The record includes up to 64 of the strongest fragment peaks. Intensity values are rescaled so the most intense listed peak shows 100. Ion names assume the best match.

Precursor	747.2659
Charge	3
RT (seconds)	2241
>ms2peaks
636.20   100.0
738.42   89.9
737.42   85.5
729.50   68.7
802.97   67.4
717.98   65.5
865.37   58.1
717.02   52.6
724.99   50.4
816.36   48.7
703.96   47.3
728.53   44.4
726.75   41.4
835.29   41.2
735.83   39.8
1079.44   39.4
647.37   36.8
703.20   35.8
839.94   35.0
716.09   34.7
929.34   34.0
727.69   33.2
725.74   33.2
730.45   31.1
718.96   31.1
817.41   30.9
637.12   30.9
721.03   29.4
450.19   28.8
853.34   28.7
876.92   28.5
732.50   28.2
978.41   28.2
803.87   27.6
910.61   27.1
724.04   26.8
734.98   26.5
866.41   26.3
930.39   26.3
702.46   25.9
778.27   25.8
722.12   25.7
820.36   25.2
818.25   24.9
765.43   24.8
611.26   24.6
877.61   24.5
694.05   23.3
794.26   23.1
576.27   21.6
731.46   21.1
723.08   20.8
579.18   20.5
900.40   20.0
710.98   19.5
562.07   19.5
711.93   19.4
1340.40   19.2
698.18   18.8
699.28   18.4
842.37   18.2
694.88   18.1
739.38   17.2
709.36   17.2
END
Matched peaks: 450.19 -> y3; 579.18 -> y4; 636.20 -> y5; 737.42 -> y6; 900.40 -> y7; 703.20 -> y11 2+; 839.94 -> y13 2+; 835.29 -> b7; 1340.40 -> b11; 802.97 -> b13 2+; 562.07 -> b5 or y4-NH3; 637.12 -> y5 isotope
Best hit: C(cam)VNGMC(cam)IC(cam)DDDYTGEDC(cam)R
Assignment confidence: probable
Could also be: none
Elemental formula: C84H130N26O36S5; Calculated monoisotopic mass: 2238.7745 Da; Share of listed intensity explained: 23%; Protein: Tenascin (Tnc, Q80YX1); Species: Mus musculus; Precursor neutral mass: 2238.776 Da

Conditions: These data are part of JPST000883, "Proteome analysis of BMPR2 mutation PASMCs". Sample from Mus musculus. Recorded for this sample: material: pulmonary artery smooth muscle cells; genotype: BMPR2 mutant, PERK conditional knockout; treatment: hypoxia. Digestion: trypsin. Instrument = Orbitrap Fusion ETD. Fragment masses are of low resolution, good to about 0.5 m/z.